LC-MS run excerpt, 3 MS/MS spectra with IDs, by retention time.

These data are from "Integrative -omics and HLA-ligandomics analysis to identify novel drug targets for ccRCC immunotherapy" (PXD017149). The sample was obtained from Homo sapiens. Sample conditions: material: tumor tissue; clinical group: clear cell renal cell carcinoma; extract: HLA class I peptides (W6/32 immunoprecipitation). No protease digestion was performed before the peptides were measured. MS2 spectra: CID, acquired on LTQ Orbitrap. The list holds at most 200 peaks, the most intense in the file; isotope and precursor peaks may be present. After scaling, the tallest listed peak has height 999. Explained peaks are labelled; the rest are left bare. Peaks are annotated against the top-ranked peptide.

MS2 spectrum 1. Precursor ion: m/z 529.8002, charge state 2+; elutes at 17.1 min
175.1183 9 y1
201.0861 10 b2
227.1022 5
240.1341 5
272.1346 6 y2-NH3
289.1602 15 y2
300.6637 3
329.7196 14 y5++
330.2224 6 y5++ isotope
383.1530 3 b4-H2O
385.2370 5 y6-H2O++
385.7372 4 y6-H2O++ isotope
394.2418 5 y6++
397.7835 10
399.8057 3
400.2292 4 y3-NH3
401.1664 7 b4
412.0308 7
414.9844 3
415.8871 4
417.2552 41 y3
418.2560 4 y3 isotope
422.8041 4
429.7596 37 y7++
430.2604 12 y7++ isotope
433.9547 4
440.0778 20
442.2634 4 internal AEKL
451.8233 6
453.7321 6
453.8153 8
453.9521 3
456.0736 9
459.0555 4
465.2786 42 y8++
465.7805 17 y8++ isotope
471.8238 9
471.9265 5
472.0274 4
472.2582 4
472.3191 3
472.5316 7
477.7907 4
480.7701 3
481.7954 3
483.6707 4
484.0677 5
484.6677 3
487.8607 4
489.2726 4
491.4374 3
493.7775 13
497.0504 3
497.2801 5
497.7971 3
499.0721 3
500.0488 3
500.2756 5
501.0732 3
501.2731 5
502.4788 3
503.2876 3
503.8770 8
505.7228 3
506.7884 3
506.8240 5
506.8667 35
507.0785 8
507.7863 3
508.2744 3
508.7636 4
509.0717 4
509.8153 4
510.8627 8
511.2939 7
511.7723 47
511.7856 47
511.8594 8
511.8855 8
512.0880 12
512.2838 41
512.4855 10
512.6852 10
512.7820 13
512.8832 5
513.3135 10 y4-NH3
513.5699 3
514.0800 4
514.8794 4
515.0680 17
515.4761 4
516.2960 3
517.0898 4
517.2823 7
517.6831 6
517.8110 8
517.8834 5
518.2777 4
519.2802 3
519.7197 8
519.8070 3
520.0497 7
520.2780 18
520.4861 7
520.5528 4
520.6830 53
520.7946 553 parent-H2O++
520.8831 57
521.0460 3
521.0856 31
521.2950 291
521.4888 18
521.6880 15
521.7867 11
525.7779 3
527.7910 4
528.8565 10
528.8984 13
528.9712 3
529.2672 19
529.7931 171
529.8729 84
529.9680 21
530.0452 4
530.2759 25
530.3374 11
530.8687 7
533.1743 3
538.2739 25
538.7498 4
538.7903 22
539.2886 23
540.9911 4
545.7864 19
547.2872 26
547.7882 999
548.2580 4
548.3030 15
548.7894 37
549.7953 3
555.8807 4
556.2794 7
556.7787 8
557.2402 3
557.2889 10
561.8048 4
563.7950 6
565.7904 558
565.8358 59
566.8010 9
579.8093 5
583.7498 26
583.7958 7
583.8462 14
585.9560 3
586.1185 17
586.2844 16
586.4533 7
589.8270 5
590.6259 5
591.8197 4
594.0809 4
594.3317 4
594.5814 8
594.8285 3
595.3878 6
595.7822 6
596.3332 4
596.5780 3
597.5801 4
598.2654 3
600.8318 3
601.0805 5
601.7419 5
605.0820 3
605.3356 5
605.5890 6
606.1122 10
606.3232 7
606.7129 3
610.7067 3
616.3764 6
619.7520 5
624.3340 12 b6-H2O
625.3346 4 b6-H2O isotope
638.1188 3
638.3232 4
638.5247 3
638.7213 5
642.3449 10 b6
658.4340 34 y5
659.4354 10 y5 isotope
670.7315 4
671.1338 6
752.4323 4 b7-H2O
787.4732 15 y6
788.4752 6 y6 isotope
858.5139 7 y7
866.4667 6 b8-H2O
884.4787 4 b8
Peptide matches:
1. EAAEKLKNR	very strong
Monoisotopic mass: 1057.5880 Da | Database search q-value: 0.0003 | Protein's organism: Homo sapiens | Measured neutral mass: 1057.586 Da

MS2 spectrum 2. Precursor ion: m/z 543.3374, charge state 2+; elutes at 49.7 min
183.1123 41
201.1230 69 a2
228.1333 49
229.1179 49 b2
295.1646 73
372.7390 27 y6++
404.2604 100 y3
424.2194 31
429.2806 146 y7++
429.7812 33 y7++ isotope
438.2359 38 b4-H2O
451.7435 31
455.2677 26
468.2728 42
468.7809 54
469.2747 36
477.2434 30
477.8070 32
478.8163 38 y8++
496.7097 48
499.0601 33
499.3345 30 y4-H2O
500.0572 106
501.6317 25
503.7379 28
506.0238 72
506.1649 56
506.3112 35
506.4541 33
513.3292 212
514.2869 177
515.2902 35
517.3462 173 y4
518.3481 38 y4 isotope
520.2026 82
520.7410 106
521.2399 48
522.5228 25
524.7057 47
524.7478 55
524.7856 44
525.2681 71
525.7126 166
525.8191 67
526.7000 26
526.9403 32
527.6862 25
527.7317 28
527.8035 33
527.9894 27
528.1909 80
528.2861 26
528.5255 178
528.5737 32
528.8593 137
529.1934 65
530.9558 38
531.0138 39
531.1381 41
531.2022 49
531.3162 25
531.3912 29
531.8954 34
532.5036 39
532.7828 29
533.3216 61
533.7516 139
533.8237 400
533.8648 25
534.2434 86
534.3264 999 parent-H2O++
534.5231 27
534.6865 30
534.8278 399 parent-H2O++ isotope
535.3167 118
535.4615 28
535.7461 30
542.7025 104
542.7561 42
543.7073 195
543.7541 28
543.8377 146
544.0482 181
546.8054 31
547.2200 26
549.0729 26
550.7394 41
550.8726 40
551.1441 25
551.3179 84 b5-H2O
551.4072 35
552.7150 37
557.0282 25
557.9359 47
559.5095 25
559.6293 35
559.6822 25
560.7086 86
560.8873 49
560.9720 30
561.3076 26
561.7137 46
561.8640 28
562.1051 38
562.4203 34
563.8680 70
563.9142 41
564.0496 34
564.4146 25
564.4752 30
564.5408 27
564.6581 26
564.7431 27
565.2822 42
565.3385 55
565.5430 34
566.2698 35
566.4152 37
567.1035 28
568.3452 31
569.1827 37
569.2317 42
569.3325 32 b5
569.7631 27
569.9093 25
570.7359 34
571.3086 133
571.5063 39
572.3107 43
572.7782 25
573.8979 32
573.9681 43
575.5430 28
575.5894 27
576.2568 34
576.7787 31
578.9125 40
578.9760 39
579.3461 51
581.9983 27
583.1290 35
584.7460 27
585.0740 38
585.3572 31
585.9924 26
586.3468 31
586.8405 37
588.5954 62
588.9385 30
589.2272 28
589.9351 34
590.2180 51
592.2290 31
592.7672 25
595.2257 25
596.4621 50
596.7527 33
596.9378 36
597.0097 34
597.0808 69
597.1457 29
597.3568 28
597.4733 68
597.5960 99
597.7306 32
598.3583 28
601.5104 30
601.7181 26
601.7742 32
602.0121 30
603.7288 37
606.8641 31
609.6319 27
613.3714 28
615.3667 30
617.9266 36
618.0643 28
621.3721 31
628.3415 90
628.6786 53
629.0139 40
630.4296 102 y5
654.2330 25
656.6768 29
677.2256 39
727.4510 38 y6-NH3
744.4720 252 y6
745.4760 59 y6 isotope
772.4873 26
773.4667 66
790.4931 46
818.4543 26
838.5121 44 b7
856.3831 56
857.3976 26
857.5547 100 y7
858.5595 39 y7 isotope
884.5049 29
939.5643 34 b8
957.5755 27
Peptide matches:
1. EVINLIRTK	very strong
Monoisotopic mass: 1084.6604 Da | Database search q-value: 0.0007 | Protein's organism: Homo sapiens | Measured neutral mass: 1084.660 Da

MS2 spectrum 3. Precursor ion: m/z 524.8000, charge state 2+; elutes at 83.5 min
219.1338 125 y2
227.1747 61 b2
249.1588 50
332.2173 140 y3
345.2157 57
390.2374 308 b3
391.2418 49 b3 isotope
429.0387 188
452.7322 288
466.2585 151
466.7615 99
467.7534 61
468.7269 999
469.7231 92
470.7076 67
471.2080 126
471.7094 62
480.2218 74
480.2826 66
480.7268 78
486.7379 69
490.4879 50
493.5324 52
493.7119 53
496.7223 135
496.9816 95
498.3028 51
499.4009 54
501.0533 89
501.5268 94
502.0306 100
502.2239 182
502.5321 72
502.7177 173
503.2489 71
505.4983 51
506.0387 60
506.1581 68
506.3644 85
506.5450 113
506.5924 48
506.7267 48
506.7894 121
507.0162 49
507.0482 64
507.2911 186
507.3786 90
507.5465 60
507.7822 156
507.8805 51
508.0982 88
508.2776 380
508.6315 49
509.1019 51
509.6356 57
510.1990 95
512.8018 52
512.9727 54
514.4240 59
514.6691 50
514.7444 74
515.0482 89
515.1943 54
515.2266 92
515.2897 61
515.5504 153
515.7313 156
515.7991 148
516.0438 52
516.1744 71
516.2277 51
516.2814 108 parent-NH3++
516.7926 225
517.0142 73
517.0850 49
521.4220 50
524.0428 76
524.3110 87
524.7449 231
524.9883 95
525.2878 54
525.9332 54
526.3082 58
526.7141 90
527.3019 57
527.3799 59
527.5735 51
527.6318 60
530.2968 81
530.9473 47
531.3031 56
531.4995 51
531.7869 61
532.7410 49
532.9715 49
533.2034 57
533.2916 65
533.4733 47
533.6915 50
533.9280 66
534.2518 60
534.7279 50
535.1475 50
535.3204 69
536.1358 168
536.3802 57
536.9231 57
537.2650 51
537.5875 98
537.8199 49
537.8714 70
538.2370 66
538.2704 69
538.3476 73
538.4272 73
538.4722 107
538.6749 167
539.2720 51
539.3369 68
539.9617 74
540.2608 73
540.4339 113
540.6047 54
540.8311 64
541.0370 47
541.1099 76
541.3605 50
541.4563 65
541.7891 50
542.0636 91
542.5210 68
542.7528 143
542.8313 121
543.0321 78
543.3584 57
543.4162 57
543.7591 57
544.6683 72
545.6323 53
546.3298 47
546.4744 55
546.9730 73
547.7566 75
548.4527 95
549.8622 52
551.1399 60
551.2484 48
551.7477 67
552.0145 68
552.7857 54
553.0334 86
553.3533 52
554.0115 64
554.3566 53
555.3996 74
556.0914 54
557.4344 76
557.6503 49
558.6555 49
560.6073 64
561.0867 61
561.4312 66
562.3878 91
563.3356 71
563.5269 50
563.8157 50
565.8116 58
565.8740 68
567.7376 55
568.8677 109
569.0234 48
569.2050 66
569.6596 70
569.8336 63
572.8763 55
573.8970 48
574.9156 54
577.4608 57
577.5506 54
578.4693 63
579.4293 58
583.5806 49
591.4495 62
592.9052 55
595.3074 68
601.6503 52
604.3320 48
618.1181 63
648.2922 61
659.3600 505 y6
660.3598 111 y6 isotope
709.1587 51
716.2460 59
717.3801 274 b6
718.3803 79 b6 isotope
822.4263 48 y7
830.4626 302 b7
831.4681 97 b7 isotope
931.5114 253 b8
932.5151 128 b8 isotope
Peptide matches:
1. LLYPTEITV	very strong
Monoisotopic mass: 1047.5852 Da | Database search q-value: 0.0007 | Protein's organism: Homo sapiens | Measured neutral mass: 1047.585 Da